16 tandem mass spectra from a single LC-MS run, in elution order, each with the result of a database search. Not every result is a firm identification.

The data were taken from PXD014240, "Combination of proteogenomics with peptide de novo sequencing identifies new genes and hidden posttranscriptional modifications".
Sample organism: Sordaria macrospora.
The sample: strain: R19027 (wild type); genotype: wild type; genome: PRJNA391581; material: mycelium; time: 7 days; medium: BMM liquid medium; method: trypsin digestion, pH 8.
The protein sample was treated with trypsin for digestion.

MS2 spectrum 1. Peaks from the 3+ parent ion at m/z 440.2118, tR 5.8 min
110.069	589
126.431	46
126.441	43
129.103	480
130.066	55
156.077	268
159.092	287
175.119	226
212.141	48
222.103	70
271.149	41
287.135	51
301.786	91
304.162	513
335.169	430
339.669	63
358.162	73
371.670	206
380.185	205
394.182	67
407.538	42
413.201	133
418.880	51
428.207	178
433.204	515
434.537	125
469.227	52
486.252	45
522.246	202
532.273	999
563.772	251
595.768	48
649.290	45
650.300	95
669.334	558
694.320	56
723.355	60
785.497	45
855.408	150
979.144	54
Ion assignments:
| m/z | ion |
|---|---|
| 175.119 | y1 +R |
| 304.162 | y2 +E |
| 433.204 | y3 +E |
| 532.273 | y4 +V |
| 669.334 | y5 +H |
| 335.169 | y5(2+) |
| 855.408 | y6 +W |
| 428.207 | y6(2+) |
| 522.246 | y8(2+) +ST |
| 595.768 | y9(2+) +M(ox) |
| 650.300 | b5 |
| 394.182 | b6(2+) +H |
| 287.135 | y2-NH3 |
| 212.141 | b2-CH4SO |
| 723.355 | b6-CH4SO |
| 418.880 | precursor-CH4SO(3+) |
| 434.537 | precursor-NH3(3+) |
| 358.162 | internal VEE |
| 110.069 | Imm-H |
| 159.092 | Imm-W |
ID: KM(ox)STWHVEER
Probability correct: 0.99
Close rivals: none close
Modified residues: oxidation on M2 | Share of listed intensity explained: 70% | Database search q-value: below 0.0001 | Precursor neutral mass: 1317.614 Da

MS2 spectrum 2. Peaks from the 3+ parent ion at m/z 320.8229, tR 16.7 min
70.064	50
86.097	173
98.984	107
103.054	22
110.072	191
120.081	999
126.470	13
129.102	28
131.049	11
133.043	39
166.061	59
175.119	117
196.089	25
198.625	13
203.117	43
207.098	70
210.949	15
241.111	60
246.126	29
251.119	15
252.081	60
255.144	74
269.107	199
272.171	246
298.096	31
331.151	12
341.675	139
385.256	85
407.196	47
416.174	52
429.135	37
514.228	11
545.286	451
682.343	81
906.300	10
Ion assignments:
| m/z | ion |
|---|---|
| 175.119 | y1 +R |
| 272.171 | y2 +P |
| 385.256 | y3 +L |
| 545.286 | y4 +C(cam) |
| 682.343 | y5 +H |
| 341.675 | y5(2+) |
| 407.196 | y6(2+) +M |
| 416.174 | b3 +FMH |
| 255.144 | y2-NH3 |
| 251.119 | a2 |
| 241.111 | internal MH-CO |
| 269.107 | internal MH |
| 298.096 | internal HC(cam) |
| 429.135 | internal MHC(cam) |
| 70.064 | Imm-P |
| 86.097 | Imm-L/I |
| 110.072 | Imm-H |
| 120.081 | Imm-F |
| 133.043 | Imm-C(cam) |
ID: FMHC(cam)LPR
Probability correct: 0.99
Close rivals: none close
Modified residues: carbamidomethylation on C4 | Share of listed intensity explained: 85% | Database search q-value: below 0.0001 | Precursor neutral mass: 959.447 Da

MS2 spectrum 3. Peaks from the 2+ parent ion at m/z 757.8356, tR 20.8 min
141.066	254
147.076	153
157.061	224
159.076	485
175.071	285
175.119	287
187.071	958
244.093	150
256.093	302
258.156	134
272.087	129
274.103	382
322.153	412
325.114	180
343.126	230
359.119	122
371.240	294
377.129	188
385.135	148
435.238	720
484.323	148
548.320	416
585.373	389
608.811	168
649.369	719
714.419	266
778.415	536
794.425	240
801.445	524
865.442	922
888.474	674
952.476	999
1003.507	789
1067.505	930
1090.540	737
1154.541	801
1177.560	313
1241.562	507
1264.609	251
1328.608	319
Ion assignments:
| m/z | ion |
|---|---|
| 175.119 | y1 +R |
| 322.153 | y2 +M(ox) |
| 435.238 | y3 +I |
| 548.320 | y4 +I |
| 649.369 | y5 +T |
| 778.415 | y6 +E |
| 865.442 | y7 +S |
| 952.476 | y8 +S |
| 1067.505 | y9 +D |
| 1154.541 | y10 +S |
| 1241.562 | y11 +S |
| 1328.608 | y12 +S |
| 187.071 | b2 +GE |
| 274.103 | b3 +S |
| 258.156 | y2-CH4SO |
| 371.240 | y3-CH4SO |
| 484.323 | y4-CH4SO |
| 585.373 | y5-CH4SO |
| 714.419 | y6-CH4SO |
| 801.445 | y7-CH4SO |
| 888.474 | y8-CH4SO |
| 1003.507 | y9-CH4SO |
| 1090.540 | y10-CH4SO |
| 1264.609 | y12-CH4SO |
| 256.093 | b3-H2O |
| 343.126 | b4-H2O |
| 159.076 | a2 |
| 147.076 | internal SS-CO |
| 157.061 | internal SS-H2O |
| 175.071 | internal SS |
| 377.129 | internal SSSD |
ID: GESSSDSSETIIM(ox)R
Probability correct: 0.99
Close rivals: none close
Modified residues: oxidation on M13 | Share of listed intensity explained: 90% | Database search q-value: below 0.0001 | Precursor neutral mass: 1513.657 Da

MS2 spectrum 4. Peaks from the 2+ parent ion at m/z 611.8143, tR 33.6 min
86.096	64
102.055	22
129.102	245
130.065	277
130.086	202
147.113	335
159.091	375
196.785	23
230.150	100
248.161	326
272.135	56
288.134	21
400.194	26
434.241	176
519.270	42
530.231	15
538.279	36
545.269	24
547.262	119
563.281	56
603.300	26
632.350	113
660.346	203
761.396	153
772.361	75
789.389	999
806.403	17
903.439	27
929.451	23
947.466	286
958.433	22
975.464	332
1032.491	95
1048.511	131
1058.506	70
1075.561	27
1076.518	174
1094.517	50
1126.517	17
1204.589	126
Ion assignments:
| m/z | ion |
|---|---|
| 147.113 | y1 +K |
| 248.161 | y2 +T |
| 434.241 | y3 +W |
| 563.281 | y4 +E |
| 272.135 | b2 +RD |
| 400.194 | b3 +Q |
| 547.262 | b4 +F |
| 660.346 | b5 +I |
| 789.389 | b6 +E |
| 975.464 | b7 +W |
| 1076.518 | b8 +T |
| 129.102 | y1-H2O |
| 130.086 | y1-NH3 |
| 230.150 | y2-H2O |
| 545.269 | y4-H2O |
| 806.403 | y6-NH3 |
| 1048.511 | y8-H2O |
| 530.231 | b4-NH3 |
| 772.361 | b6-NH3 |
| 958.433 | b7-NH3 |
| 1058.506 | b8-H2O |
| 519.270 | a4 |
| 632.350 | a5 |
| 761.396 | a6 |
| 603.300 | precursor-NH3(2+) |
| 288.134 | internal WT |
| 86.096 | Imm-L/I |
| 102.055 | Imm-E |
| 159.091 | Imm-W |
ID: RDQFIEWTK
Probability correct: 0.99
Close rivals: none close
Modified residues: none | Share of listed intensity explained: 82% | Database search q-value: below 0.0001 | Precursor neutral mass: 1221.614 Da

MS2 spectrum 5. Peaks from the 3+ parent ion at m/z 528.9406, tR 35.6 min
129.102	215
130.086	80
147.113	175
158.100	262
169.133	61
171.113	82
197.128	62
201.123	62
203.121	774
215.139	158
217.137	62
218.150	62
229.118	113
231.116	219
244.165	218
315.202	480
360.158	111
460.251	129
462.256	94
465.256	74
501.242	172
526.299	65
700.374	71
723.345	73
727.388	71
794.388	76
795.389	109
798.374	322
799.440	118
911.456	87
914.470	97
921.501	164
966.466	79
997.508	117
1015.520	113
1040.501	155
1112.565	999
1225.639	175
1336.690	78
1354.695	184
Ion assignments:
| m/z | ion |
|---|---|
| 147.113 | y1 +K |
| 218.150 | y2 +A |
| 315.202 | y3 +P |
| 700.374 | y6 +NRD |
| 799.440 | y7 +V |
| 914.470 | y8 +D |
| 1015.520 | y9 +T |
| 1112.565 | y10 +P |
| 1354.695 | y12 +EL |
| 727.388 | y13(2+) +V |
| 231.116 | b2 +MV |
| 360.158 | b3 +E |
| 129.102 | y1-H2O |
| 130.086 | y1-NH3 |
| 201.123 | y2-NH3 |
| 997.508 | y9-H2O |
| 1336.690 | y12-H2O |
| 203.121 | a2 |
| 229.118 | internal VE |
ID: MVELPTDVNRDPAK
Probability correct: 0.99
Close rivals: none close
Modified residues: none | Share of listed intensity explained: 61% | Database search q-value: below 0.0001 | Precursor neutral mass: 1583.800 Da

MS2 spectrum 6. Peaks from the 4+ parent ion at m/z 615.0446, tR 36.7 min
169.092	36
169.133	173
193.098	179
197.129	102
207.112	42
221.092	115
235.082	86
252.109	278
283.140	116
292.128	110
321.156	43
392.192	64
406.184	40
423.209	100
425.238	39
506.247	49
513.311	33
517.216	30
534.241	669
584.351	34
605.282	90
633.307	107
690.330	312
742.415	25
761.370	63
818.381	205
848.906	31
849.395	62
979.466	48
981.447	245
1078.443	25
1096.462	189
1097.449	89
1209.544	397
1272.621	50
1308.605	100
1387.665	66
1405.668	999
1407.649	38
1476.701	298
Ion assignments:
| m/z | ion |
|---|---|
| 406.184 | y3 +AC(cam)R |
| 534.241 | y5 +GA |
| 633.307 | y6 +V |
| 1096.462 | b10 |
| 1209.544 | b11 +L |
| 605.282 | b11(2+) |
| 517.216 | y5-NH3 |
| 1078.443 | b10-H2O |
ID: AGFM(ox)SKNQESLEEASKAVGAAC(cam)R
Probability correct: 0.60
Close rivals: none close
Precursor neutral mass: 2456.149 Da

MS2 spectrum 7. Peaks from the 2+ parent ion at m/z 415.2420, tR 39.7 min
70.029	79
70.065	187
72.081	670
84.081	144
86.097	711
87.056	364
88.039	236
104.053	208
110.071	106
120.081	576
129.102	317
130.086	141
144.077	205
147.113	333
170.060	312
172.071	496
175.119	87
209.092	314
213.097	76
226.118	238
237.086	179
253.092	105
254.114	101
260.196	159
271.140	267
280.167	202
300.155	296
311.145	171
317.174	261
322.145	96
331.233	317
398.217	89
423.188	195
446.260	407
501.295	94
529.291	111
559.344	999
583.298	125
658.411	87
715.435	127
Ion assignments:
| m/z | ion |
|---|---|
| 147.113 | y1 +K |
| 260.196 | y2 +L |
| 331.233 | y3 +A |
| 446.260 | y4 +D |
| 559.344 | y5 +L |
| 658.411 | y6 +V |
| 715.435 | y7 +G |
| 172.071 | b2 +NG |
| 271.140 | b3 +V |
| 129.102 | y1-H2O |
| 130.086 | y1-NH3 |
| 254.114 | b3-NH3 |
| 87.056 | a1 |
| 144.077 | a2 |
| 300.155 | internal LDA |
| 72.081 | Imm-V |
| 84.081 | Imm-K-NH3 |
| 86.097 | Imm-L/I |
| 88.039 | Imm-D |
ID: NGVLDALK
Probability correct: 0.99
Close rivals: none close
Modified residues: none | Share of listed intensity explained: 63% | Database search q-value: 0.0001 | Precursor neutral mass: 828.469 Da

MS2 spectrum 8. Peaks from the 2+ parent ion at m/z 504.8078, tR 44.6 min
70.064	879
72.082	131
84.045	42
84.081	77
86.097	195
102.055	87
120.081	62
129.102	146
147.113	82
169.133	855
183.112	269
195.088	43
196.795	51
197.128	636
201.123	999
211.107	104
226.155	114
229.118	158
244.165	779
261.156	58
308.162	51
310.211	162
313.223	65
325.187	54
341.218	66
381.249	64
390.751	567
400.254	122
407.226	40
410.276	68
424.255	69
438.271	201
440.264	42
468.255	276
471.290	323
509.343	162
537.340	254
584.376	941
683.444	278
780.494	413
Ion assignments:
| m/z | ion |
|---|---|
| 147.113 | y1 +K |
| 244.165 | y2 +P |
| 400.254 | y4 +GV |
| 471.290 | y5 +A |
| 584.376 | y6 +I |
| 683.444 | y7 +V |
| 780.494 | y8 +P |
| 390.751 | y8(2+) |
| 229.118 | b2 +EV |
| 129.102 | y1-H2O |
| 226.155 | y2-H2O |
| 211.107 | b2-H2O |
| 308.162 | b3-H2O |
| 407.226 | b4-H2O |
| 102.055 | a1 |
| 201.123 | a2 |
| 169.133 | internal VP-CO |
| 197.128 | internal VP |
| 310.211 | internal PVI |
| 325.187 | internal AGVP |
| 341.218 | internal VIAG |
| 381.249 | internal PVIA |
| 438.271 | internal PVIAG |
| 537.340 | internal PVIAGV |
| 70.064 | Imm-P |
| 72.082 | Imm-V |
| 84.045 | Imm-E-H2O |
| 84.081 | Imm-K-NH3 |
| 86.097 | Imm-L/I |
ID: EVPVIAGVPK
Probability correct: 0.99
Close rivals: none close
Modified residues: none | Share of listed intensity explained: 88% | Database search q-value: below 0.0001 | Precursor neutral mass: 1007.601 Da

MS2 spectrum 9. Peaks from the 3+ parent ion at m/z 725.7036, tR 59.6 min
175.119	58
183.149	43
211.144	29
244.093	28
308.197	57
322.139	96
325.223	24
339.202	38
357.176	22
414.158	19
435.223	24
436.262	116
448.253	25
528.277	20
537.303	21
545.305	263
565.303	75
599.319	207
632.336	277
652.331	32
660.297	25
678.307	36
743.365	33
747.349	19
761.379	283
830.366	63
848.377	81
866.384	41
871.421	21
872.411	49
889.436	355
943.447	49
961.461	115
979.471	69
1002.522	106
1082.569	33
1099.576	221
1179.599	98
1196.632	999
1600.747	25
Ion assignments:
| m/z | ion |
|---|---|
| 175.119 | y1 +R |
| 448.253 | y4 +SSV |
| 545.305 | y5 +P |
| 632.336 | y6 +S |
| 761.379 | y7 +E |
| 889.436 | y8 +Q |
| 1002.522 | y9 +L |
| 1099.576 | y10 +P |
| 1196.632 | y11 +P |
| 322.139 | b3 +TGY |
| 435.223 | b4 +I |
| 678.307 | b6 +DQ |
| 866.384 | b8 +ST |
| 979.471 | b9 +L |
| 528.277 | y5-NH3 |
| 743.365 | y7-H2O |
| 871.421 | y8-H2O |
| 872.411 | y8-NH3 |
| 1179.599 | y11-NH3 |
| 660.297 | b6-H2O |
| 848.377 | b8-H2O |
| 961.461 | b9-H2O |
| 183.149 | internal LP-CO |
| 211.144 | internal LP |
| 244.093 | internal DQ |
| 308.197 | internal LPP |
| 339.202 | internal PLQ |
| 357.176 | internal IDQ |
| 652.331 | internal PPLQES |
ID: TGYIDQSTLPPLQESPSSVR
Probability correct: 0.99
Close rivals: none close
Modified residues: none | Share of listed intensity explained: 84% | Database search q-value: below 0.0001 | Precursor neutral mass: 2174.089 Da

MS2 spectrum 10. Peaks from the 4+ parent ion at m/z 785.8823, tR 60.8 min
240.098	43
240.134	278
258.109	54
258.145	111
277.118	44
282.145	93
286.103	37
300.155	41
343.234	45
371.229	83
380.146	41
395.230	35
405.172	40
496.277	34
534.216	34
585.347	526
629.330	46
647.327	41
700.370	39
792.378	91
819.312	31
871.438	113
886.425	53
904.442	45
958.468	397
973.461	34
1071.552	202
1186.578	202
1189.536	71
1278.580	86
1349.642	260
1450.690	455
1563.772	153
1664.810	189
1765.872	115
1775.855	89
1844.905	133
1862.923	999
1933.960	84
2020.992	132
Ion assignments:
| m/z | ion |
|---|---|
| 585.347 | y5 |
| 700.370 | y6 +D |
| 871.438 | y8 +GN |
| 958.468 | y9 +S |
| 1071.552 | y10 +I |
| 1186.578 | y11 +D |
| 1349.642 | y12 +Y |
| 1450.690 | y13 +T |
| 1563.772 | y14 +I |
| 1664.810 | y15 +T |
| 1765.872 | y16 +T |
| 1862.923 | y17 +P |
| 1933.960 | y18 +A |
| 2020.992 | y19 +S |
| 258.145 | b3 +GTV |
| 371.229 | b4 +I |
| 904.442 | b8 |
| 1278.580 | b12 |
| 1844.905 | y17-H2O |
| 240.134 | b3-H2O |
| 629.330 | b6-H2O |
| 886.425 | b8-H2O |
| 973.461 | b9-H2O |
| 1189.536 | b11-H2O |
| 343.234 | a4 |
| 240.098 | internal EQ-H2O |
| 258.109 | internal EQ |
| 277.118 | internal FE |
| 282.145 | internal PTT-H2O |
| 300.155 | internal PTT |
| 380.146 | internal TYD |
| 534.216 | internal FEQE |
ID: GTVIFEQESESAPTTITYDISGNDPNAKR
Probability correct: 0.99
Close rivals: none close
Modified residues: none | Share of listed intensity explained: 93% | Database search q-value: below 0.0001 | Precursor neutral mass: 3139.500 Da

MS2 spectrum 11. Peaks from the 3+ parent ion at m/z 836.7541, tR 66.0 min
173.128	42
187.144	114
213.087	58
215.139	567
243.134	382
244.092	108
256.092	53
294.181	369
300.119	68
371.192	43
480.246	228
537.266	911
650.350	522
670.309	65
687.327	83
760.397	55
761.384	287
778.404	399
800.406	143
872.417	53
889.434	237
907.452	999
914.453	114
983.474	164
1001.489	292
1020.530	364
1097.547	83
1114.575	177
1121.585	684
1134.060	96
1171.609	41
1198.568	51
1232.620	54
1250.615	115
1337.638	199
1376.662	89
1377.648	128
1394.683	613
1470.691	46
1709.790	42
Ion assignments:
| m/z | ion |
|---|---|
| 294.181 | y2 +FK |
| 480.246 | y4 +GE |
| 537.266 | y5 +G |
| 650.350 | y6 +I |
| 778.404 | y7 +Q |
| 907.452 | y8 +E |
| 1020.530 | y9 +L |
| 1121.585 | y10 +T |
| 1250.615 | y11 +E |
| 1337.638 | y12 +S |
| 1394.683 | y13 +G |
| 243.134 | b2 +IE |
| 687.327 | b6 |
| 800.406 | b7 +I |
| 914.453 | b8 +N |
| 1001.489 | b9 +S |
| 1114.575 | b10 +I |
| 1171.609 | b11 +G |
| 760.397 | y7-H2O |
| 761.384 | y7-NH3 |
| 889.434 | y8-H2O |
| 1232.620 | y11-H2O |
| 1376.662 | y13-H2O |
| 1377.648 | y13-NH3 |
| 670.309 | b6-NH3 |
| 983.474 | b9-H2O |
| 1097.547 | b10-NH3 |
| 1470.691 | b14-H2O |
| 215.139 | a2 |
| 244.092 | internal GGE |
| 371.192 | internal LEQ |
ID: IEDNSKINSIGSETLEQIGGEFK
Probability correct: 0.99
Close rivals: none close
Modified residues: none | Share of listed intensity explained: 94% | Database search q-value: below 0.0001 | Precursor neutral mass: 2507.240 Da

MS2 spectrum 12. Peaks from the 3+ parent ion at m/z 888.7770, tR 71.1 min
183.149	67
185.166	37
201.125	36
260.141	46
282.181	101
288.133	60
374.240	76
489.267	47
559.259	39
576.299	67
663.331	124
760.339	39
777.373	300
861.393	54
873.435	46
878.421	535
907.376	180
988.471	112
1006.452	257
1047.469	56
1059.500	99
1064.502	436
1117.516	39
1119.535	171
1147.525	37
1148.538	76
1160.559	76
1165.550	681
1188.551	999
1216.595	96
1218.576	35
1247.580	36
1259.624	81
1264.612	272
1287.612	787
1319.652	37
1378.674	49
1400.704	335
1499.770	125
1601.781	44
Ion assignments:
| m/z | ion |
|---|---|
| 374.240 | y3 +NLK |
| 489.267 | y4 +D |
| 576.299 | y5 +S |
| 663.331 | y6 +S |
| 777.373 | y7 +N |
| 878.421 | y8 +T |
| 1064.502 | y9 +W |
| 1165.550 | y10 +T |
| 1264.612 | y11 +V |
| 282.181 | b3 +API |
| 988.471 | b9 |
| 1059.500 | b10 +A |
| 1188.551 | b11 +E |
| 1287.612 | b12 +V |
| 1400.704 | b13 +L |
| 1499.770 | b14 +V |
| 760.339 | y7-NH3 |
| 861.393 | y8-NH3 |
| 1047.469 | y9-NH3 |
| 1147.525 | y10-H2O |
| 1247.580 | y11-NH3 |
| 1160.559 | a11 |
| 1259.624 | a12 |
| 201.125 | internal VT |
| 260.141 | internal TW-CO |
| 288.133 | internal TW |
ID: APIPEEHVDAEVLVTWTNSSDNLK
Probability correct: 0.99
Close rivals: none close
Modified residues: none | Share of listed intensity explained: 83% | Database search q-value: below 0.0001 | Precursor neutral mass: 2663.309 Da

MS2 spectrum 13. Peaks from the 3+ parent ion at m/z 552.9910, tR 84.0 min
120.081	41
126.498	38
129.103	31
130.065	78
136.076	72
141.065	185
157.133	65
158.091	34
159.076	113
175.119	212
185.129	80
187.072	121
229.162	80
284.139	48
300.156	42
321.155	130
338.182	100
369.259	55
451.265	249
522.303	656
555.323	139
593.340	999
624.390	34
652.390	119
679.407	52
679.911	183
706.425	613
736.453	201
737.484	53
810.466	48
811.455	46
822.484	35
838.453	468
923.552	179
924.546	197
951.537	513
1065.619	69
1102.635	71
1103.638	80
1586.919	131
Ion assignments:
| m/z | ion |
|---|---|
| 175.119 | y1 +R |
| 338.182 | y2 +Y |
| 451.265 | y3 +L |
| 522.303 | y4 +A |
| 593.340 | y5 +A |
| 706.425 | y6 +L |
| 1102.635 | y9 +PWI |
| 679.407 | y11(2+) +VR |
| 187.072 | b2 +AD |
| 300.156 | b3 +I |
| 555.323 | b5 +VR |
| 838.453 | b7 +PW |
| 951.537 | b8 +I |
| 158.091 | y1-NH3 |
| 321.155 | y2-NH3 |
| 159.076 | a2 |
| 810.466 | a7 |
| 157.133 | internal LA-CO |
| 185.129 | internal LA |
| 284.139 | internal PW |
| 369.259 | internal IVR |
| 136.076 | Imm-Y |
| 1103.638 | y9 iso1 |
ID: ADIVRPWILAALYR
Probability correct: 0.99
Close rivals: none close
Modified residues: none | Share of listed intensity explained: 74% | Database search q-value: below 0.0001 | Precursor neutral mass: 1655.951 Da

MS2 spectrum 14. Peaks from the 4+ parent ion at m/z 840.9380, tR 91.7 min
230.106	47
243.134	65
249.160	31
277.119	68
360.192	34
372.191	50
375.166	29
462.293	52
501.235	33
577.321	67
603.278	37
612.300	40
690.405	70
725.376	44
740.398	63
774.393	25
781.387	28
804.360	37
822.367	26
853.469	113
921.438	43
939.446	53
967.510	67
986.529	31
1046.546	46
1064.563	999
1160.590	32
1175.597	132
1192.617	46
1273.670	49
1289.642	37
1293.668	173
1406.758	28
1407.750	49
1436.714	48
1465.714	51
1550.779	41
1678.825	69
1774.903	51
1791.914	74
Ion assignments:
| m/z | ion |
|---|---|
| 462.293 | y4 |
| 577.321 | y5 +D |
| 690.405 | y6 +L |
| 853.469 | y7 +Y |
| 967.510 | y8 +N |
| 1064.563 | y9 +P |
| 1192.617 | y10 +Q |
| 1293.668 | y11 +T |
| 1406.758 | y12 +L |
| 243.134 | b2 +EL |
| 939.446 | b8 |
| 1465.714 | b13 |
| 1678.825 | b15 +VN |
| 1791.914 | b16 +L |
| 1046.546 | y9-H2O |
| 1175.597 | y10-NH3 |
| 1550.779 | y27-H2O(2+) |
| 372.191 | b3-H2O |
| 501.235 | b4-H2O |
| 822.367 | b7-H2O |
| 921.438 | b8-H2O |
| 774.393 | b14-NH3(2+) |
| 1774.903 | b16-NH3 |
| 277.119 | internal FE |
| 375.166 | internal PNY |
| 603.278 | internal PNYLD |
| 612.300 | internal PAETVN |
ID: ELFESSFVKPAETVNLYLTQPNYLDTTLK
Probability correct: 0.99
Close rivals: none close
Modified residues: none | Share of listed intensity explained: 83% | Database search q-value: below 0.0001 | Precursor neutral mass: 3359.723 Da

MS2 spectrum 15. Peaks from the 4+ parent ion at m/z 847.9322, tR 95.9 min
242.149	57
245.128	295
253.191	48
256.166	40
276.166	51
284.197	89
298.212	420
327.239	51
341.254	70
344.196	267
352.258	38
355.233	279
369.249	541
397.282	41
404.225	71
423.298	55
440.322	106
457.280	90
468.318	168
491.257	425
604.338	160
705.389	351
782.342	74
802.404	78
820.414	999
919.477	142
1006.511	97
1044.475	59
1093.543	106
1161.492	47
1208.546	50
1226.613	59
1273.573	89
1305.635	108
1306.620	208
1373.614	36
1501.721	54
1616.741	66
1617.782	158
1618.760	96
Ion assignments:
| m/z | ion |
|---|---|
| 276.166 | y2 +TR |
| 404.225 | y3 +Q |
| 491.257 | y4 +S |
| 604.338 | y5 +L |
| 705.389 | y6 +T |
| 820.414 | y7 +D |
| 919.477 | y8 +V |
| 1006.511 | y9 +S |
| 1093.543 | y10 +S |
| 1305.635 | y12 +PD |
| 298.212 | b3 +ALL |
| 369.249 | b4 +A |
| 468.318 | b5 +V |
| 344.196 | y6-H2O(2+) |
| 802.404 | y7-H2O |
| 1501.721 | y27-H2O(2+) |
| 1226.613 | b23-H2O(2+) |
| 341.254 | a4 |
| 440.322 | a5 |
| 245.128 | internal PF |
| 284.197 | internal LAV |
| 397.282 | internal LLAV |
| 457.280 | internal PFVL |
ID: ALLAVPFVLYSQPHGVFEDPDSSVDTLSQTR
Probability correct: 0.90
Close rivals: none close
Modified residues: none | Share of listed intensity explained: 77% | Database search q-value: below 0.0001 | Precursor neutral mass: 3387.700 Da

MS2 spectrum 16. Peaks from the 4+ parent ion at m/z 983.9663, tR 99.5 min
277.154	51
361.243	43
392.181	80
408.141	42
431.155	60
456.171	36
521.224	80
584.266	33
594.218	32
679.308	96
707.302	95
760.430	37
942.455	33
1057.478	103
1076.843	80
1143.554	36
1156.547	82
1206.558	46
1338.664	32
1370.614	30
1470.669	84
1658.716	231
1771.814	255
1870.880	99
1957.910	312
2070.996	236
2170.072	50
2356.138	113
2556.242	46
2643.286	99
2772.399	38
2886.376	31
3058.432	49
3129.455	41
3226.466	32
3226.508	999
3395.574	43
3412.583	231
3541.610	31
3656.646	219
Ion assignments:
| m/z | ion |
|---|---|
| 361.243 | y3 +TLK |
| 760.430 | y6 +RQD |
| 1206.558 | y10 |
| 1470.669 | y12 +TY |
| 1658.716 | y14 +GM |
| 1771.814 | y15 +I |
| 1870.880 | y16 +V |
| 1957.910 | y17 +S |
| 2070.996 | y18 +L |
| 2170.072 | y19 +V |
| 2356.138 | y21 +AD |
| 2556.242 | y23 +SL |
| 2643.286 | y24 +S |
| 2886.376 | y26 +DK |
| 3129.455 | y29 +AGD |
| 3226.508 | y30 +P |
| 3412.583 | y31 +W |
| 277.154 | b2 +LY |
| 392.181 | b3 +D |
| 521.224 | b4 +E |
| 707.302 | b5 +W |
| 3395.574 | y31-NH3 |
| 679.308 | a5 |
| 408.141 | internal YDE |
| 431.155 | internal DEW |
| 456.171 | internal PAGDD |
| 584.266 | internal PAGDDK |
| 594.218 | internal YDEW |
ID: LYDEWPAGDDKSSLADVLSVIGMTYSDEDRQDTLK
Probability correct: 0.99
Close rivals: none close
Modified residues: none | Share of listed intensity explained: 83% | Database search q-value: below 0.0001 | Precursor neutral mass: 3931.836 Da